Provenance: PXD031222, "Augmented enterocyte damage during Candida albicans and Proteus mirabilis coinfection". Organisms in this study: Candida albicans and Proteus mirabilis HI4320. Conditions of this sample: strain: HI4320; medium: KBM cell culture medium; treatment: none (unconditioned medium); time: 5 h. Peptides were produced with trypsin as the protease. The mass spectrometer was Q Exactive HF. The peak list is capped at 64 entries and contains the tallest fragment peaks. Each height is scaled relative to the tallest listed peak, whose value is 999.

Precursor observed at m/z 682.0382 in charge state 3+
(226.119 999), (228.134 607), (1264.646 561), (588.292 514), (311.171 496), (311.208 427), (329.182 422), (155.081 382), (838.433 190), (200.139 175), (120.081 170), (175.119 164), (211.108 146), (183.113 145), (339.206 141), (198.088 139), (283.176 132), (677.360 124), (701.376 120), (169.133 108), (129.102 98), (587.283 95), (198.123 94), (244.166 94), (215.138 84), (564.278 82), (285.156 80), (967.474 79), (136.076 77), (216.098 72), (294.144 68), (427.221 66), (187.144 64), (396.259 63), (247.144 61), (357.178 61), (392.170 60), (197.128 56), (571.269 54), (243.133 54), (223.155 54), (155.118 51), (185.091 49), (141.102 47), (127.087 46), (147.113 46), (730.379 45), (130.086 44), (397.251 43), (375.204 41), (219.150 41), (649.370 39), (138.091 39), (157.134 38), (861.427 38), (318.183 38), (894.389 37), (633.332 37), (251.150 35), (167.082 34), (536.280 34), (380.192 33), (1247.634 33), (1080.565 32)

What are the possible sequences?
* LNTLPGAIPSLEHLPVGC(cam)R (almost certain)

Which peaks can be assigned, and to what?
y1 175.119, y3 392.170, y5 588.292, y6 701.376, y7 838.433, y8 967.474, y9 1080.565, y11 1264.646, b2 228.134, b3 329.182, y5-NH3 571.269, b2-NH3 211.108, b3-H2O 311.171, b7-H2O 649.370, a2 200.139, internal PG-CO 127.087, internal PG 155.081, internal PS-H2O 167.082, internal PV-CO 169.133, internal PS 185.091, internal TL-CO 187.144, internal PV 197.128, internal NT-H2O 198.088, internal TL 215.138, internal NT 216.098, internal HL-CO 223.155, internal PGA 226.119, internal LE 243.133, internal HL 251.150, internal LEH 380.192, internal PSLE 427.221, internal PSLEH 564.278, internal PSLEHL 677.360